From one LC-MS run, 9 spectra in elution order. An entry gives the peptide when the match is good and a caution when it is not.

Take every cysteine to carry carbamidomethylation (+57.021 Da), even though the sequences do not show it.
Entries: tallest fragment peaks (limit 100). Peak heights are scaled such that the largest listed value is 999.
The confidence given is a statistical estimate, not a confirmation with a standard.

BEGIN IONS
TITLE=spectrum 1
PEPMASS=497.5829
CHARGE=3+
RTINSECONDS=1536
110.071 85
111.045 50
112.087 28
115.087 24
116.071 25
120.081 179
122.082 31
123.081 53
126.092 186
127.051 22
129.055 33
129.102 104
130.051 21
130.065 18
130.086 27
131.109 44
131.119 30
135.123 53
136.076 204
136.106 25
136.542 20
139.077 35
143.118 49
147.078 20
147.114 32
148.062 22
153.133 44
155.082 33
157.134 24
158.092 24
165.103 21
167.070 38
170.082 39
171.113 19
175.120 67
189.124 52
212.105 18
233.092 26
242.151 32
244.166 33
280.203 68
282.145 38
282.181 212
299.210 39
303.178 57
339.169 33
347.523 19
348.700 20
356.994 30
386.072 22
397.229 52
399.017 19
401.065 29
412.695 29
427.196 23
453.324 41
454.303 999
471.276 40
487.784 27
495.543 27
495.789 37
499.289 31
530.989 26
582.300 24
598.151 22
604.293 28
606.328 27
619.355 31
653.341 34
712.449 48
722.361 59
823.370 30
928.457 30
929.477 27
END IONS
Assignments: none
Ranked matches: no reliable match

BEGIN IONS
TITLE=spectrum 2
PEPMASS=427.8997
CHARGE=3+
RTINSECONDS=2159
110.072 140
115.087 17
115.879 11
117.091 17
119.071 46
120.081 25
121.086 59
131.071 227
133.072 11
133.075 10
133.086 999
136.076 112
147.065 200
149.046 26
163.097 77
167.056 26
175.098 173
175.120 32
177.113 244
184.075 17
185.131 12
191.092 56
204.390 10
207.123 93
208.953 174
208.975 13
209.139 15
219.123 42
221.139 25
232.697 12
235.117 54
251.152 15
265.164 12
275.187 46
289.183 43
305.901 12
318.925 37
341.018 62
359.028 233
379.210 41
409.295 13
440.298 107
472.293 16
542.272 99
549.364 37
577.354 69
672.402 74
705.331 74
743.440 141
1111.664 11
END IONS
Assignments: 110.072 is immonium H; 136.076 is immonium Y; 440.298 is b(4); 542.272 is y(4); 705.331 is y(5); 577.354 is b(5); 289.183 is b(5)(2+); 379.210 is y(3); 549.364 is a(5); 175.120 is y(1); 120.081 is immonium F
Ranked matches:
  RILGHYYGFR: 85%
Modifications: none
Formula: C61H88N18O13

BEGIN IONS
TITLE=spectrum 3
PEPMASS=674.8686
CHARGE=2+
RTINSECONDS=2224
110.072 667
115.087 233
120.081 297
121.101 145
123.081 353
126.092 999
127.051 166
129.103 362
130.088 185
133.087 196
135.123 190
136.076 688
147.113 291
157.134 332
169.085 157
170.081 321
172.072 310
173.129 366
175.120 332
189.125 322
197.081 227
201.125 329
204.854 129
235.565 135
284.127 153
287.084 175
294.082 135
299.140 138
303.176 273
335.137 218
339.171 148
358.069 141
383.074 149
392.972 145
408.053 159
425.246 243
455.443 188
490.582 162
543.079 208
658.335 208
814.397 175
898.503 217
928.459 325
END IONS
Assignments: none
Ranked matches: unassigned

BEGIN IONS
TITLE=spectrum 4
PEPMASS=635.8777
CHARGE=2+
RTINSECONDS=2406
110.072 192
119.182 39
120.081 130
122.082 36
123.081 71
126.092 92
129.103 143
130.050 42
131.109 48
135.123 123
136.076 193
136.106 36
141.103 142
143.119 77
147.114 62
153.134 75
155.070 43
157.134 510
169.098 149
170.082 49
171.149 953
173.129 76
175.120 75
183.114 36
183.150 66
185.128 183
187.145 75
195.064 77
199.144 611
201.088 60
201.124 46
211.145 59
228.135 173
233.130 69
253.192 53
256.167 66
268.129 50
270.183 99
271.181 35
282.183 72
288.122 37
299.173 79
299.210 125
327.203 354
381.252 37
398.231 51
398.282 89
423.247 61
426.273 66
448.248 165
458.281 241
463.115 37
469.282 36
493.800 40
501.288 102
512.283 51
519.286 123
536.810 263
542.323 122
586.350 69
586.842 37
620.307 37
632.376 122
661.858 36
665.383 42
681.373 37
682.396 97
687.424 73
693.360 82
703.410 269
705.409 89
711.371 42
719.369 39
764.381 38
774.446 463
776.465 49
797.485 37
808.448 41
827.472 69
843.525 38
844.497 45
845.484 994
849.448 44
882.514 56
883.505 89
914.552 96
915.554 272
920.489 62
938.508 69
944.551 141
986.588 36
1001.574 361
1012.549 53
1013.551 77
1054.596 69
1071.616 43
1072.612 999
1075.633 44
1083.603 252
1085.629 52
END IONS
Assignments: none
Ranked matches: unidentified

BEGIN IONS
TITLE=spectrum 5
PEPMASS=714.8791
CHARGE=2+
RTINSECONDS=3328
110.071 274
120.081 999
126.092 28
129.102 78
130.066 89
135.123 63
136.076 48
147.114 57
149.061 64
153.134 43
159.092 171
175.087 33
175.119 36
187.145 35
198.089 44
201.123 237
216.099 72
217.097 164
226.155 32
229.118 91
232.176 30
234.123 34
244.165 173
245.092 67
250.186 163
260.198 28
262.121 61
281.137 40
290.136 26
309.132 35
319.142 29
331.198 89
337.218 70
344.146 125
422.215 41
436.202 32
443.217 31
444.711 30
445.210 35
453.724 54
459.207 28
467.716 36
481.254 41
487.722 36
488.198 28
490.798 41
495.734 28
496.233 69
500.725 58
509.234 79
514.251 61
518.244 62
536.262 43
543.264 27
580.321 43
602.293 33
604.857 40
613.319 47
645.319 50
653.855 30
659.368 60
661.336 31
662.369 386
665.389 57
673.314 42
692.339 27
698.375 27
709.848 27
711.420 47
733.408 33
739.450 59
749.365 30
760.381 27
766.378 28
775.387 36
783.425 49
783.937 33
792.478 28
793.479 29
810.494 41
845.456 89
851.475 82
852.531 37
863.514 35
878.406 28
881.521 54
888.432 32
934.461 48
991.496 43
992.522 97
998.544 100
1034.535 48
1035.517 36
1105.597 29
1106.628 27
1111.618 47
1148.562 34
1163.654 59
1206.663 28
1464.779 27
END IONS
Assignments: none
Ranked matches: none found
Some peaks fit a peptide that may have been co-isolated: FNGGGHINHTIFWTNLSPK, charge 3, m/z 714.03; its peaks: 147.114 is y(1); 244.165 is y(2); 262.121 is b(2); 319.142 is b(3); 331.198 is y(3); 659.368 is y(6); 845.456 is y(7); 992.522 is y(8); 1105.597 is y(9); 1148.562 is b(11)

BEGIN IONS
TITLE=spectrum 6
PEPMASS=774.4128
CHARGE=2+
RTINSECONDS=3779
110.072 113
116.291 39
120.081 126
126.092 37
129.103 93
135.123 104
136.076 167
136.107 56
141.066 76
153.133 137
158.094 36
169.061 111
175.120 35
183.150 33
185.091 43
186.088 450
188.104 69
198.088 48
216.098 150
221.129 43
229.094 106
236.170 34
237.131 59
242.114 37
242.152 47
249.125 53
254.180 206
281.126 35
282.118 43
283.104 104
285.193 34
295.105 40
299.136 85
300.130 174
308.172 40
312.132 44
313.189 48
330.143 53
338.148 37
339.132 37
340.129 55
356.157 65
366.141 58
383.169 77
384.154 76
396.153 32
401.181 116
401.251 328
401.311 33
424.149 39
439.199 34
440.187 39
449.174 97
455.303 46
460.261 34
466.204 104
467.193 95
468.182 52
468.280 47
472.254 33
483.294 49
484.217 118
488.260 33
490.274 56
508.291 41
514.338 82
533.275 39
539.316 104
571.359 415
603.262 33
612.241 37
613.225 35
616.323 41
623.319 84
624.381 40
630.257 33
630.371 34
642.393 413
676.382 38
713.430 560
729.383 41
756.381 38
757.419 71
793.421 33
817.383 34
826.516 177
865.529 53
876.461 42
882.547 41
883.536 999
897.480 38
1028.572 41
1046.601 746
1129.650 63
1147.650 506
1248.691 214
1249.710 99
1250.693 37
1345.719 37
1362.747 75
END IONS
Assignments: none
Ranked matches: unidentified

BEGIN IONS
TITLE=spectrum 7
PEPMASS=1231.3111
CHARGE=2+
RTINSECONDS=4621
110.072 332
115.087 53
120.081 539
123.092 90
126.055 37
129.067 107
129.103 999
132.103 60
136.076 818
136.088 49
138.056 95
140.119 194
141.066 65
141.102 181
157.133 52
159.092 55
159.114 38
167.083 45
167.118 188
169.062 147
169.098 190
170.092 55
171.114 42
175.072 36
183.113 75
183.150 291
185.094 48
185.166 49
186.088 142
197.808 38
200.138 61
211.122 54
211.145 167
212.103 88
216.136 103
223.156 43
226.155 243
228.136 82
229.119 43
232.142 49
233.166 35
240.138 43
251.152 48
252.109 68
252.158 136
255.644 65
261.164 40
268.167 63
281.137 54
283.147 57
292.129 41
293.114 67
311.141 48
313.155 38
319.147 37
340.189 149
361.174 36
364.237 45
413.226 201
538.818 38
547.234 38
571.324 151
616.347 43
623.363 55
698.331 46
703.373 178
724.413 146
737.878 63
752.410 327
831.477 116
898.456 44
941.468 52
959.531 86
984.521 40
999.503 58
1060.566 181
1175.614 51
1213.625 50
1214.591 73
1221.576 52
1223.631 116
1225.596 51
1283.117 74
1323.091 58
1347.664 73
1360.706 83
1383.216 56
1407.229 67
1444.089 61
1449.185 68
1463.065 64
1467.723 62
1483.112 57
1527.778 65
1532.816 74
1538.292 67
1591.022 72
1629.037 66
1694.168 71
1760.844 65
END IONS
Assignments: none
Ranked matches: unassigned

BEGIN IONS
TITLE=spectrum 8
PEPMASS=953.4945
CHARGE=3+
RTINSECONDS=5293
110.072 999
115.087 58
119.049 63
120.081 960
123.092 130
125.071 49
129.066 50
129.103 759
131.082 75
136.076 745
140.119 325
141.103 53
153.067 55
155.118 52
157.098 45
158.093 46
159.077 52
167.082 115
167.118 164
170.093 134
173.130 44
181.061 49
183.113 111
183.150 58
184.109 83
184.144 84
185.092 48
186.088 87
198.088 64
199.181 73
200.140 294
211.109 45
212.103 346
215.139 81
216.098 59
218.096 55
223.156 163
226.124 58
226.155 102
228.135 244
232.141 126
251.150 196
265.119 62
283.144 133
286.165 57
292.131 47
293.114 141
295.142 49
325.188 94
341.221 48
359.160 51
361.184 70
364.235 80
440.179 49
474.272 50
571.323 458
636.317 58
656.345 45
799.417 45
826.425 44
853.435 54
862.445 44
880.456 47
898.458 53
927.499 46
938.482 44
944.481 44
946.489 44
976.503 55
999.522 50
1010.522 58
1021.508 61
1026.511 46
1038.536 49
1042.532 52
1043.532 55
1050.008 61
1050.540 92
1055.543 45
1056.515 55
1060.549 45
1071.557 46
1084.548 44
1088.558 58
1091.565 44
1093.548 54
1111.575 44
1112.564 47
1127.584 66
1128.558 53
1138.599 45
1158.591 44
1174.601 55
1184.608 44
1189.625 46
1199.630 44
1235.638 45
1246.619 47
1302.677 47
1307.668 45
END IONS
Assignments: none
Ranked matches: no reliable match

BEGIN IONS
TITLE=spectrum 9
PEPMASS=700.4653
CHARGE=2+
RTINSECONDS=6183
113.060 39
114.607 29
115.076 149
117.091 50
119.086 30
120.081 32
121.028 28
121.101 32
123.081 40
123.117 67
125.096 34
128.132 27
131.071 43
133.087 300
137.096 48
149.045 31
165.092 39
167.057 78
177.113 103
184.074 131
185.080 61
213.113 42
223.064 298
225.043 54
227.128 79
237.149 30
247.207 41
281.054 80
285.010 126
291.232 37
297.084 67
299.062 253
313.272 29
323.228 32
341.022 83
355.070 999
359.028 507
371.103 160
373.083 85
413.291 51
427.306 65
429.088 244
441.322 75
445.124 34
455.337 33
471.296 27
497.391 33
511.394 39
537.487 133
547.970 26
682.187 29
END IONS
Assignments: none
Ranked matches: unidentified

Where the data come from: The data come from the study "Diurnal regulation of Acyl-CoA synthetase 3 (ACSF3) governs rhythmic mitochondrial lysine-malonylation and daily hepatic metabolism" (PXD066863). Species: Mus musculus. Experimental condition: material: liver; genotype: Acsf3 knockdown (sh-Acsf3); time: 21 hour; extract: anti-malonyl-lysine antibody enrichment; spike-in: heavy SILAC liver reference mix. Protein cleavage by trypsin. Acquisition: HCD on Orbitrap Exploris 480.